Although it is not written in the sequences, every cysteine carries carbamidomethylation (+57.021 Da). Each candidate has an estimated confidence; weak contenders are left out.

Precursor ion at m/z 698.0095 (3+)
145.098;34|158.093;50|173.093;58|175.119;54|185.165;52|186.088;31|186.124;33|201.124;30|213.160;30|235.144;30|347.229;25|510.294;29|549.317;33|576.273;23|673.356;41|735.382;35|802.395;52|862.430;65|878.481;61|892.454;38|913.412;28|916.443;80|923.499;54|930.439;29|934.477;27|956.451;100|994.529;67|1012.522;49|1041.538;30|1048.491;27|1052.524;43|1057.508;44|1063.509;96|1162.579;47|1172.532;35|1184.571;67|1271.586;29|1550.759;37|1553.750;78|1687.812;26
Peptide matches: {"NANNKPYQVFNEYYSLK": "99%"}
Bond coverage: 8 of 16 | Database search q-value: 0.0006 | Protein match: Glycosyltransferase (HWQ14_12985, A0A7H8UFG2) | Species: Enterobacter cloacae | Order not shown by the fragments: N1-A2, N3-K5, P6-Q8, N11-E12, S15-K17
Peak assignments: 158.093 -> a2 | 186.088 -> b2 | 347.229 -> y3 | 510.294 -> y4 | 673.356 -> y5 | 913.412 -> b8-NH3 | 916.443 -> y7 | 930.439 -> b8 | 1063.509 -> y8 | 1162.579 -> y9 | 1550.759 -> y12

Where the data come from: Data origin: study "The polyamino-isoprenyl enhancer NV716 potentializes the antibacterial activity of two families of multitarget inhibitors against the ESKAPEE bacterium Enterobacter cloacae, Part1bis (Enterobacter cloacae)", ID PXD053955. The sample was taken from Enterobacter cloacae. Experimental condition: strain: ATCC 23355; material: cell lysate; extract: streptavidin enrichment of click-labelled proteins. Cleaved with trypsin. The data come from Q Exactive Plus. Fragment m/z values are singly charged equivalents where a charge could be assigned, and as recorded otherwise.